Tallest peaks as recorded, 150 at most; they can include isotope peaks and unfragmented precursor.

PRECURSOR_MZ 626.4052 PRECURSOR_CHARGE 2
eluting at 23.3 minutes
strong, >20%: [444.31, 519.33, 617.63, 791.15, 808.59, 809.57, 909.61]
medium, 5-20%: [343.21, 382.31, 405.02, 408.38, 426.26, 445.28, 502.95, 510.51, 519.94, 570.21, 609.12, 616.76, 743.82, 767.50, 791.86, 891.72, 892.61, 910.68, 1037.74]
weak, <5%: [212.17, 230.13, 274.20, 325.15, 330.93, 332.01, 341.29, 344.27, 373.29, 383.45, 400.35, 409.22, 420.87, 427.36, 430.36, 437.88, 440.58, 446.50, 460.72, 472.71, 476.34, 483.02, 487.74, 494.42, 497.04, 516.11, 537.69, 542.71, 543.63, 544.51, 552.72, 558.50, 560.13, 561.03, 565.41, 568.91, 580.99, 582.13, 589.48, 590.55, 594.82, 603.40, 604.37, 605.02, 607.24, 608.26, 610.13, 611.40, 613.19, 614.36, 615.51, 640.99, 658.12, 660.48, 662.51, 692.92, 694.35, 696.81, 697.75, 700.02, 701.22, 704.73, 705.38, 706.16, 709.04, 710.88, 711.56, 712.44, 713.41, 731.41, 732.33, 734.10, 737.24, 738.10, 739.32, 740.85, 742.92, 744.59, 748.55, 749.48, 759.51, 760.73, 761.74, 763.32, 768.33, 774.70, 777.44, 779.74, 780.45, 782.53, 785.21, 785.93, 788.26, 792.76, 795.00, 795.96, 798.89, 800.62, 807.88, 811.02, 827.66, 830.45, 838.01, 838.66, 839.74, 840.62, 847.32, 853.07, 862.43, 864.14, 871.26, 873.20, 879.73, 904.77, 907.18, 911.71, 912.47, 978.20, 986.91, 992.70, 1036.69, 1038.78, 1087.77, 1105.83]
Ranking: {"ITKTPPAAVLLK": "very high"}
Elemental formula: C59H106N14O15 | Calculated mass: 1250.7962 Da | Precursor error: -0.3 ppm | Backbone bonds with an ion: 7 of 11 | Organism: Bacillus subtilis | Observed mass: 1250.796 Da | Order not shown by the fragments: A7-L11
Marked peaks: y8 = 808.59 | parent-H2O++ = 617.63 | y8 isotope = 809.57 | b4 = 444.31 | y9 = 909.61 | y10++ = 519.33 | y9 isotope = 910.68 | y11++ = 570.21 | b3 = 343.21 | y10-H2O++ = 510.51 | b4-H2O = 426.26 | y10 = 1037.74 | b4 isotope = 445.28 | y7 = 711.56 | y6 = 614.36 | b11 = 1105.83 | y10 isotope = 1038.78 | y7 isotope = 712.44

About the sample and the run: Taxon: Bacillus subtilis subsp. subtilis str. 168. The sample: strain: 168 trp+; material: cells (intracellular proteins); extract: Arg-C digest; method: LTQ Orbitrap Elite, CID. Fragmentation method: CID. MS2 resolution: low (0.5 m/z tolerance).